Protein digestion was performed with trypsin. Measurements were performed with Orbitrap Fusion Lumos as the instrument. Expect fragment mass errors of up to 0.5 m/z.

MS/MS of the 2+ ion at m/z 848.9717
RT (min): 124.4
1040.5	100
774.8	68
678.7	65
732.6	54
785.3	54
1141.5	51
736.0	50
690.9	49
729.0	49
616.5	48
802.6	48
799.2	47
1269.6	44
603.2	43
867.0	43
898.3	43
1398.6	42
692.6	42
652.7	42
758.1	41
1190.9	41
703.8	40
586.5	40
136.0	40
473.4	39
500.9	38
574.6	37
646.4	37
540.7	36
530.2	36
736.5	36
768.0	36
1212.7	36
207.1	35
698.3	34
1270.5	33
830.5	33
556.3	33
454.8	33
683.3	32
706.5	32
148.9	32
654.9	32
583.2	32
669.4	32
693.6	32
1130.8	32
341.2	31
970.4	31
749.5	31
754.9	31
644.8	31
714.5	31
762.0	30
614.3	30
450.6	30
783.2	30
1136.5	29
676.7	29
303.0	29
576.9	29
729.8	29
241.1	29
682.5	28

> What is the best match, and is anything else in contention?
AVQEGATAALAAIVQGAR
Confidence: very high

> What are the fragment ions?
- 303.0: y3
- 530.2: y5
- 785.3: y8
- 799.2: b9
- 898.3: y9
- 1040.5: y11
- 1141.5: y12
- 1212.7: y13
- 1269.6: y14
- 1270.5: y14 isotope
- 1398.6: y15

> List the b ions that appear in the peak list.
b9.

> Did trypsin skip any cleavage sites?
There are none.

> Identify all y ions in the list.
y3, y5, y8, y9, y11, y12, y13, y14 and y15.